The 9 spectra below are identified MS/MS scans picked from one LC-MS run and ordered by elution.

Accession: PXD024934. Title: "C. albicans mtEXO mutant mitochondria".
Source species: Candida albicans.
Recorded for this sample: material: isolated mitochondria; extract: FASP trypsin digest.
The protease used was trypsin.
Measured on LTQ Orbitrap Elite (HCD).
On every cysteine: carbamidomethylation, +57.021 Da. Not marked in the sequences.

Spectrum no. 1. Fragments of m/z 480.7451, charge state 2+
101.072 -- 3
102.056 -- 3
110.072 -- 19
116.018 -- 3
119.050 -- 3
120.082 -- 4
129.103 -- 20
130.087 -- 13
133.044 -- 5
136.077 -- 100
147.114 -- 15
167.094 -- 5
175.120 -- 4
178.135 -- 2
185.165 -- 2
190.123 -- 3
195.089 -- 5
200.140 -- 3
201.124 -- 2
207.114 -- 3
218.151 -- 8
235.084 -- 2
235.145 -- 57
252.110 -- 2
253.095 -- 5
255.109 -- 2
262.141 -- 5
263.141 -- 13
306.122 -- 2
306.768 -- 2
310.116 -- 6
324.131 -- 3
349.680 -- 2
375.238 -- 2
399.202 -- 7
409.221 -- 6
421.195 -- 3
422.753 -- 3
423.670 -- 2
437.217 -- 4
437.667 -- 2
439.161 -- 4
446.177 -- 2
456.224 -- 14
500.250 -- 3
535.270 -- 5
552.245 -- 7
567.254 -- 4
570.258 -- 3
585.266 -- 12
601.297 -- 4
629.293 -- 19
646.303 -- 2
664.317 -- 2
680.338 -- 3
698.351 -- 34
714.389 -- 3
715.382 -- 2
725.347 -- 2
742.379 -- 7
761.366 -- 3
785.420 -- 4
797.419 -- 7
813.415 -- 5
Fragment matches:
147.11,y1
262.14,y2
399.20,y3
456.22,y4
585.27,y5
698.35,y6
349.68,y6 2+
797.42,y7
263.14,b2
129.10,y1-H2O
130.09,y1-NH3
567.25,y5-H2O
680.34,y6-H2O
235.15,a2
167.09,int. GH-CO
195.09,int. GH
253.10,int. HD
306.12,int. EGH-H2O
310.12,int. GHD
324.13,int. EGH
437.22,int. LEGH
439.16,int. EGHD
102.06,immonium E
110.07,immonium H
136.08,immonium Y
Best match: YVLEGHDK - 99%
Probably mixed in: NHHHMGCQCPECSLR, charge 4, m/z 481.45; its peaks: y1 175.12, b2 252.11, y3 375.24, y4 535.27, y5 664.32, y6 761.37

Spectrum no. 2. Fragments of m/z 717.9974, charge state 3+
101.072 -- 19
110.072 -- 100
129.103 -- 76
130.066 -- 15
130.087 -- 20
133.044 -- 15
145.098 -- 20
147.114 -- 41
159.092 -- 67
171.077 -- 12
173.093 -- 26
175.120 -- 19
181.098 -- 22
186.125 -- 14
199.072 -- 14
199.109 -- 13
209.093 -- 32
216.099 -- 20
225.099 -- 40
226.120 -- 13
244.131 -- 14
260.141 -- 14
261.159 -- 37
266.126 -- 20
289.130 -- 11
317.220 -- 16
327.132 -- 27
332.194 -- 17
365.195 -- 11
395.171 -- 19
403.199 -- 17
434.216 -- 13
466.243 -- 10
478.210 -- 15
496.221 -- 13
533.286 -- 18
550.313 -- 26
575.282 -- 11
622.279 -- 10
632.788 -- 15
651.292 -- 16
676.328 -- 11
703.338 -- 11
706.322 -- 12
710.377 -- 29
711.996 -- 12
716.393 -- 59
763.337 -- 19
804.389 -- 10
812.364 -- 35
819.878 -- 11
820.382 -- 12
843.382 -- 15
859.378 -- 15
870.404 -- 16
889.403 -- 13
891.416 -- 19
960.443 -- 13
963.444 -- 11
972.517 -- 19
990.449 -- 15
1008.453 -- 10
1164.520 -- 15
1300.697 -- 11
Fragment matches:
147.11,y1
261.16,y2
332.19,y3
575.28,y5
676.33,y6
804.39,y8
891.42,y9
1164.52,y12
651.29,y13 2+
763.34,y15 2+
819.88,y16 2+
870.40,y17 2+
963.44,y18 2+
129.10,y1-H2O
130.09,y1-NH3
244.13,y2-NH3
209.09,b2-H2O
395.17,b3-H2O
496.22,b4-H2O
622.28,b11-H2O 2+
199.11,a2
712.00,precursor-H2O 3+
216.10,int. SGA
101.07,immonium Q
110.07,immonium H
159.09,immonium W
820.38,y16 2+ iso1
Best match: EPWTLSHHGTDSGATQDANK - 99%

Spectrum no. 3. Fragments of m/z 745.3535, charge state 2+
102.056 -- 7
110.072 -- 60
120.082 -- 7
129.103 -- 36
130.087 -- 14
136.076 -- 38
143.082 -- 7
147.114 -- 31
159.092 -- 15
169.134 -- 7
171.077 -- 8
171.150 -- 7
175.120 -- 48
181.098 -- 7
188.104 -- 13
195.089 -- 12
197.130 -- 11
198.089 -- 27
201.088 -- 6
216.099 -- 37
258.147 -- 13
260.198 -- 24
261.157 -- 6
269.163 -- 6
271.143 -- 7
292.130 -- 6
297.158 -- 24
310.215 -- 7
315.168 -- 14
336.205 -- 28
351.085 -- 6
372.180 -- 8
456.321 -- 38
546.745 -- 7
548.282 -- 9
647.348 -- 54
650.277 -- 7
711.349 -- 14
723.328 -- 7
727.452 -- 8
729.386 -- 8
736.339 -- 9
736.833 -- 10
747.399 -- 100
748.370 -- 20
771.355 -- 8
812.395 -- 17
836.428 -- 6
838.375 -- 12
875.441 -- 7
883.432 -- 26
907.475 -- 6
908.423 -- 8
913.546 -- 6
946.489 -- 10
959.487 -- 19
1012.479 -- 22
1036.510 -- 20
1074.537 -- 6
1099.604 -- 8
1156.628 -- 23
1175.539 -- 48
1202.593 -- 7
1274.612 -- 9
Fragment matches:
175.12,y1
548.28,y5
711.35,y6
812.40,y7
883.43,y8
1012.48,y9
1175.54,y10
1274.61,y11
216.10,b2
315.17,b3
198.09,b2-H2O
297.16,b3-H2O
188.10,a2
102.06,immonium E
136.08,immonium Y
Best match: NTVYEATYTNASR - 99%

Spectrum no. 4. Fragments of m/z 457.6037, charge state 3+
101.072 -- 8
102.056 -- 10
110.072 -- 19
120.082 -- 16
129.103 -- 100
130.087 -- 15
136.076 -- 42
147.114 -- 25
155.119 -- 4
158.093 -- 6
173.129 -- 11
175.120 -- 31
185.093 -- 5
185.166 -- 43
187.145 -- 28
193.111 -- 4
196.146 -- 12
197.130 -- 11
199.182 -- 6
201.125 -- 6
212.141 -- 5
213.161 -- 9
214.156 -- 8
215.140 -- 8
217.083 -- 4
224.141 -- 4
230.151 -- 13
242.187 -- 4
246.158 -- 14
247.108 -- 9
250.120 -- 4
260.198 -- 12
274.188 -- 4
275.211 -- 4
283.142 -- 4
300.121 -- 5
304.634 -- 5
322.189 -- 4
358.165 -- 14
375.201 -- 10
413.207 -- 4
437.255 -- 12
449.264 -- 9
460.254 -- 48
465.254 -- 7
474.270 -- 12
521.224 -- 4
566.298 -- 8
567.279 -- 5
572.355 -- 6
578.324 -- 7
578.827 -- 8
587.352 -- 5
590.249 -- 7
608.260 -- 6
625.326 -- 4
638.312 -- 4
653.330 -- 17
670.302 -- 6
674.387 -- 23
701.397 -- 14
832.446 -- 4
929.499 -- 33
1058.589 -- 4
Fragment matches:
147.11,y1
260.20,y2
832.45,y7
929.50,y8
465.25,y8 2+
213.16,b2
129.10,y1-H2O
130.09,y1-NH3
242.19,y2-H2O
185.17,a2
101.07,immonium Q
102.06,immonium E
Best match: VLTKPSDIQEIK - 90%

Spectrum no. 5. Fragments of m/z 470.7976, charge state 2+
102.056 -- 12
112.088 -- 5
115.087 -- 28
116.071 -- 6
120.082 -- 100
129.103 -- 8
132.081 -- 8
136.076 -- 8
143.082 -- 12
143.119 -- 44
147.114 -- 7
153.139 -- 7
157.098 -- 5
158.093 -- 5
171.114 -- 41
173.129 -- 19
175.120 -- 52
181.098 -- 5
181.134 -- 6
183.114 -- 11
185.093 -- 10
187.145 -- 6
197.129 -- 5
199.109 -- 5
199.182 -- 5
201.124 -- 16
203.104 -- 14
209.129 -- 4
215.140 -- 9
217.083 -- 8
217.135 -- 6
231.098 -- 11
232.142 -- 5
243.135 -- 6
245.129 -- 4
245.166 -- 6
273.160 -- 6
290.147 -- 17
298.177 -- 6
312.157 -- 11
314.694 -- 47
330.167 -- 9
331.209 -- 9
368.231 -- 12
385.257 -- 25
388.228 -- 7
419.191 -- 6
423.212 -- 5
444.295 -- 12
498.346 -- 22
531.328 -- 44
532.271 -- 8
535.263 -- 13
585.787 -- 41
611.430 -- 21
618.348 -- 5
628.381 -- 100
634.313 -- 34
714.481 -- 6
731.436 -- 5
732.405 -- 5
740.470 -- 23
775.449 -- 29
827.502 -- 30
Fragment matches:
175.12,y1
385.26,y3
498.35,y4
611.43,y5
740.47,y6
827.50,y7
201.12,b2
330.17,b3
158.09,y1-NH3
368.23,y3-NH3
183.11,b2-H2O
312.16,b3-H2O
173.13,a2
102.06,immonium E
112.09,immonium R-NH3
Best match: LSEILPLR - 99%

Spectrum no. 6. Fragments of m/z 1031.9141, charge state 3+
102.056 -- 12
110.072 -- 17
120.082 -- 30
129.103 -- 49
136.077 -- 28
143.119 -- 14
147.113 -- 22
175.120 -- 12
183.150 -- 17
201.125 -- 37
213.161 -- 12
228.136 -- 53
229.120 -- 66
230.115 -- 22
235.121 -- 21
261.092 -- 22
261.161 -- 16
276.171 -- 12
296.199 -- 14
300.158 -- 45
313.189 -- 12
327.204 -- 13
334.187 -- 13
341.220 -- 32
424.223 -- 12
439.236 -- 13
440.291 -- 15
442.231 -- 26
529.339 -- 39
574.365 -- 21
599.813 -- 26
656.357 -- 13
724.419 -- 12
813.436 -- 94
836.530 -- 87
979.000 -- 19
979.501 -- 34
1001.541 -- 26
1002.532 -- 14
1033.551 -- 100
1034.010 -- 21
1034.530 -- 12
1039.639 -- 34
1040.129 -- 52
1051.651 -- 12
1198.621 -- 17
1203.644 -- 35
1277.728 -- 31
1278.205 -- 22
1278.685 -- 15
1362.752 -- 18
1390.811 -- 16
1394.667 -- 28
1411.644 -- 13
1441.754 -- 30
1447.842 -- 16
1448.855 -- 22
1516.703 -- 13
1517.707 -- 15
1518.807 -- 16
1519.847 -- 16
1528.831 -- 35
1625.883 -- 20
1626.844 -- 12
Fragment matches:
147.11,y1
529.34,y5
836.53,y8
1051.65,y10
1390.81,y13
1447.84,y14
724.42,y14 2+
1039.64,y20 2+
229.12,b2
300.16,b3
129.10,y1-H2O
201.13,a2
313.19,int. SKP
334.19,int. PHV
442.23,int. ESKP
102.06,immonium E
110.07,immonium H
1448.86,y14 iso1
Best match: VEAAGLCLSDPHVLIAGPIESKPPIPLATK - 90%

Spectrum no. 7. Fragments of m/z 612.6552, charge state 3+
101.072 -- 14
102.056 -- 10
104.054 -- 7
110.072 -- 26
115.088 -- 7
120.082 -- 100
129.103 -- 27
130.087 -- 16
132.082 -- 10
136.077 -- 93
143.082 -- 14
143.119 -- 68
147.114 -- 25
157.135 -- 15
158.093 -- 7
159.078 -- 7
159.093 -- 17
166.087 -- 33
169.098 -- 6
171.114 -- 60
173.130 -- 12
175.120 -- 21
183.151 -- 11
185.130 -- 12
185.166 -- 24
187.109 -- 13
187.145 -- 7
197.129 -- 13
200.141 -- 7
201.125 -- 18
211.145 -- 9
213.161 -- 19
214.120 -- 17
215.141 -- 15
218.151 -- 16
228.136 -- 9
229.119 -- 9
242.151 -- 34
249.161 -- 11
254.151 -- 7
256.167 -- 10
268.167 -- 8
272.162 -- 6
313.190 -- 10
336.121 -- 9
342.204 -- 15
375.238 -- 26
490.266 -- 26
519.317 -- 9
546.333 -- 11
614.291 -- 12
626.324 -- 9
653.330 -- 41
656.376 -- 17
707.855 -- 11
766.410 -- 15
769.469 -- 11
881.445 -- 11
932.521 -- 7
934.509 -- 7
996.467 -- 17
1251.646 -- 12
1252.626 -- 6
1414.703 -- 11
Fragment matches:
175.12,y1
375.24,y3
490.27,y4
653.33,y5
766.41,y6
881.45,y7
996.47,y8
213.16,b2
342.20,b3
158.09,y1-NH3
185.17,a2
101.07,immonium Q
102.06,immonium E
136.08,immonium Y
Best match: LVELQGTVDDLYDSLR - 99%

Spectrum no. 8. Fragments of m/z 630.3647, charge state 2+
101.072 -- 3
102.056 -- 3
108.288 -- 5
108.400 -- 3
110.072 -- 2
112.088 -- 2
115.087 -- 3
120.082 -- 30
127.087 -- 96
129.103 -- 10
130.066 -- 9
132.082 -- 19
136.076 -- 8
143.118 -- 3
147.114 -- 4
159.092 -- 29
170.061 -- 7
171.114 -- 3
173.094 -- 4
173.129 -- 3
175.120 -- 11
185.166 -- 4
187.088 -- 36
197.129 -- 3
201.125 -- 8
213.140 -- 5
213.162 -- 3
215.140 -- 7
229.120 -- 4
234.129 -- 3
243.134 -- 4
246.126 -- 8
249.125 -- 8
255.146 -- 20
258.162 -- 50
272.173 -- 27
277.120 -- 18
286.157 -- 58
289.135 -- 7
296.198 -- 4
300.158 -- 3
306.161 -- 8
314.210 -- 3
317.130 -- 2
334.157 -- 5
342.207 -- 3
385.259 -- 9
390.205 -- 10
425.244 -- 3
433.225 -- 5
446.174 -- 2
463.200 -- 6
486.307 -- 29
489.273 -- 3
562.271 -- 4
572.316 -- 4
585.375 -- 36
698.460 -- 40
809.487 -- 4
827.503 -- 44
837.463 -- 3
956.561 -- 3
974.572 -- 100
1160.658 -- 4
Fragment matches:
175.12,y1
272.17,y2
385.26,y3
486.31,y4
585.38,y5
698.46,y6
827.50,y7
974.57,y8
1160.66,y9
286.16,b2
433.23,b3
562.27,b4
255.15,y2-NH3
809.49,y7-H2O
956.56,y8-H2O
572.32,y9-NH3 2+
258.16,a2
173.13,int. VT-CO
185.17,int. LV-CO
197.13,int. TI-H2O
201.13,int. VT
213.16,int. LV
215.14,int. TI
243.13,int. EL
249.13,int. FE-CO
277.12,int. FE
296.20,int. LVT-H2O
306.16,int. WF-CO
314.21,int. LVT
334.16,int. WF
342.21,int. ELV
390.21,int. FEL
463.20,int. WFE
489.27,int. FELV
102.06,immonium E
112.09,immonium R-NH3
120.08,immonium F
159.09,immonium W
Best match: VWFELVTIPR - 99%

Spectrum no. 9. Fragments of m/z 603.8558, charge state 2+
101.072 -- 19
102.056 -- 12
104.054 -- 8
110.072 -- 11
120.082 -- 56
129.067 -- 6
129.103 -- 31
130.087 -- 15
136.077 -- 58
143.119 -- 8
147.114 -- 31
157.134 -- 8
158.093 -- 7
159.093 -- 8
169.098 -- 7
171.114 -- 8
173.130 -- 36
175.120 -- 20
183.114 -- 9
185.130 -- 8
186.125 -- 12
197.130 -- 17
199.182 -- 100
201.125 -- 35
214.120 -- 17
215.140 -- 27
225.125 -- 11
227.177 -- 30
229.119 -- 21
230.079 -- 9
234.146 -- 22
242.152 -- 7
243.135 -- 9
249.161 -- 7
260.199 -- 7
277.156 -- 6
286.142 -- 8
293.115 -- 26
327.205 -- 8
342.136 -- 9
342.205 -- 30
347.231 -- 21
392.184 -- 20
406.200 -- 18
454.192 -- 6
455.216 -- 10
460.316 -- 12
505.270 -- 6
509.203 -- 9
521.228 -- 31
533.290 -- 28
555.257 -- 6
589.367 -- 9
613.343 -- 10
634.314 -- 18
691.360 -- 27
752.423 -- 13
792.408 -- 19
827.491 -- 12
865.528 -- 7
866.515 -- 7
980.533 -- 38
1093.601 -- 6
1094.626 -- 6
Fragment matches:
147.11,y1
234.15,y2
347.23,y3
460.32,y4
752.42,y6
980.53,y8
227.18,b2
342.21,b3
129.10,y1-H2O
130.09,y1-NH3
199.18,a2
392.18,int. DLY
406.20,int. LYE
505.27,int. LDLY
521.23,int. DLYE
102.06,immonium E
136.08,immonium Y
Best match: LLDLYEILSK - 99%